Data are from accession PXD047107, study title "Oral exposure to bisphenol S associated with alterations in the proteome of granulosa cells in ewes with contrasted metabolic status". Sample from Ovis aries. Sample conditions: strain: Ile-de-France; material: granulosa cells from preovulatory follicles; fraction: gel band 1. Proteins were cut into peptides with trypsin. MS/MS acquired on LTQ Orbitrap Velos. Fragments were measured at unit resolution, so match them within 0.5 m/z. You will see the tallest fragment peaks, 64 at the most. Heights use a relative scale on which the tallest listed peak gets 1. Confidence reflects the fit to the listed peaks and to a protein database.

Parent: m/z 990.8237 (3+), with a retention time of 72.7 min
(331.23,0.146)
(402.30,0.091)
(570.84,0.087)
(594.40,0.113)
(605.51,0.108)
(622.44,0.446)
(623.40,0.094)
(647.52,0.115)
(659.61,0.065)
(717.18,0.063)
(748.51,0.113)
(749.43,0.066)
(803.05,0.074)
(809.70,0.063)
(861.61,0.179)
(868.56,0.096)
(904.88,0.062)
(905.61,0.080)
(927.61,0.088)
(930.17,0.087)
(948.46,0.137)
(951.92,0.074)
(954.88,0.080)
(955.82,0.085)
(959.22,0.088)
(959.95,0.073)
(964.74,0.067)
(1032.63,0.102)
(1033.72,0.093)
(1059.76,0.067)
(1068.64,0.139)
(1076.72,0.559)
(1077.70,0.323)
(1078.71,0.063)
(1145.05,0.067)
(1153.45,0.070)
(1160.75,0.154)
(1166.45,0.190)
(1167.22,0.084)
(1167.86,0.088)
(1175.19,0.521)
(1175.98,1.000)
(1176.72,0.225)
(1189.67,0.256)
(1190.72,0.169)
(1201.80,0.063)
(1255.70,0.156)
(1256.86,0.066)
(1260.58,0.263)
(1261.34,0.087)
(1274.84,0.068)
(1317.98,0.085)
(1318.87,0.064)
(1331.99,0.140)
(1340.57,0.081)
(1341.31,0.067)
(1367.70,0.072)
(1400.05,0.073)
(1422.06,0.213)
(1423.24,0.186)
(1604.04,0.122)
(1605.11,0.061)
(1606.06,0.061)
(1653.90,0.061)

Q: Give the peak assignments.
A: 402.30 y(4)+; 594.40 a(5)+; 605.51 b(5)-NH3+; 622.44 b(5)+; 623.40 b(5)+ M+1; 647.52 y(6)+; 659.61 y(12)++; 717.18 y(13)++; 748.51 y(7)+; 749.43 y(7)+ M+1; 861.61 y(8)+; 905.61 b(8)+; 948.46 y(25)+++ or b(16)++; 1068.64 b(9)+; 1076.72 y(10)+; 1077.70 y(10)+ M+1; 1166.45 y(21)-H2O++; 1175.19 y(21)++; 1189.67 y(11)+; 1190.72 y(11)+ M+1; 1260.58 y(23)++; 1317.98 y(12)+; 1318.87 y(12)+ M+1; 1340.57 y(24)++; 1367.70 b(11)+; 1422.06 y(25)++; 1604.04 y(15)+; 1605.11 y(15)+ M+1; 1653.90 b(14)+

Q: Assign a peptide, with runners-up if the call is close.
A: KYC[+57.0215]GIPGEYWLGNDKISQLTNMGPTK 99%

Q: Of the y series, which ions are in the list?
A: y4, y6, y7, y8, y10, y11, y12, y13, y15, y21, y23, y24 and y25.

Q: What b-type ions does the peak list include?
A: b5, b8, b9, b11 and b14.

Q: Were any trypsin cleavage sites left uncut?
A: Uncut after K1 and K15; total 2.

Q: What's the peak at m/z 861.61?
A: The identity of the m/z 861.61 peak is y(8)+: the last 8 residues (LTNMGPTK), charge 1+.